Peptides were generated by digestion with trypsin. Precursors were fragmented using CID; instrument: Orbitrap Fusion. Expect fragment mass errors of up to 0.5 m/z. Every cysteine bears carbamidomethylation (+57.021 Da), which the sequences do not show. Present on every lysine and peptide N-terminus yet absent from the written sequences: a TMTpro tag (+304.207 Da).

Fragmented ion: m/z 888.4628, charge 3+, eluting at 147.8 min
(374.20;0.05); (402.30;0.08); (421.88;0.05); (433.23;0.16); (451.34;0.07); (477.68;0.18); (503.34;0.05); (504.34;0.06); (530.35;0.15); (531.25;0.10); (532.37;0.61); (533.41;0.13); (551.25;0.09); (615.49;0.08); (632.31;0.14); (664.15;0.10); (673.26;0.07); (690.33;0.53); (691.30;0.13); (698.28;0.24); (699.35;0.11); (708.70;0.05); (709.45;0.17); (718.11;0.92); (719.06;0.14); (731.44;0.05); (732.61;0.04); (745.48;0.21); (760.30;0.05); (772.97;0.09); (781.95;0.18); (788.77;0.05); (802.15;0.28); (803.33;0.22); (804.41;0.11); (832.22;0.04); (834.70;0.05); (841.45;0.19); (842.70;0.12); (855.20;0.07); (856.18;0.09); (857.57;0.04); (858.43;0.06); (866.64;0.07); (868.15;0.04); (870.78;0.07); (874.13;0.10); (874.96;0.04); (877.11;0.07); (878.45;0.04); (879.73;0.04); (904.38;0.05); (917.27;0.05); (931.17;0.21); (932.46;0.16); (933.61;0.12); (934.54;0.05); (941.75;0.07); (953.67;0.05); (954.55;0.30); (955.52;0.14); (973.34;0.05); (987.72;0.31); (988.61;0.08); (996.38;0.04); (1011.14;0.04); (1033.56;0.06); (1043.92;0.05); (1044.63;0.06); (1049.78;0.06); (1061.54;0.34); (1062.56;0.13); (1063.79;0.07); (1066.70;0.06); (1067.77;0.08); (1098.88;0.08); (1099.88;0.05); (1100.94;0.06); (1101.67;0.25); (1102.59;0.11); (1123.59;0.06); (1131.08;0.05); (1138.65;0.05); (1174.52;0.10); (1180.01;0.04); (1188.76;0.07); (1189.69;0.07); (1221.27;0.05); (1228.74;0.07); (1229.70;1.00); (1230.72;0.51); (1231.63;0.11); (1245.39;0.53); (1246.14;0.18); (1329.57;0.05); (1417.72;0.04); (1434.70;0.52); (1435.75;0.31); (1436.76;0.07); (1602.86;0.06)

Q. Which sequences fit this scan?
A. QVPPDLFQPYIEEICQNLR
Match confidence: very strong, 99%
Other possibilities: none close

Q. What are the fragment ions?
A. y4 = 530.35, y5 +C = 690.33, y7 +EI = 932.46, y8 +E = 1061.54, y9 +I = 1174.52, y11 +PY = 1434.70, y11²⁺ = 718.11, y12²⁺ +Q = 781.95, y17²⁺ = 1066.70, b1 +Q = 433.23, b2 +V = 532.37, b5 +PPD = 841.45, b6 +L = 954.55, b7 +F = 1101.67, b8 +Q = 1229.70, b9²⁺ +P = 664.15, b10²⁺ +Y = 745.48, b11 +I = 1602.86, b11²⁺ = 802.15, b12²⁺ +E = 866.64, b13²⁺ +E = 931.17, b14²⁺ +I = 987.72, b17²⁺ +CQN = 1188.76, b18²⁺ +L = 1245.39, y5-NH3 = 673.26, y12-H2O²⁺ = 772.97, a2 = 504.34, b2+i = 533.41, y5+i = 691.30, y7+i = 933.61, b6+i = 955.52, y8+i = 1062.56, b7+i = 1102.59, b8+i = 1230.72, y11+i = 1435.75

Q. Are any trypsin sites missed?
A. No.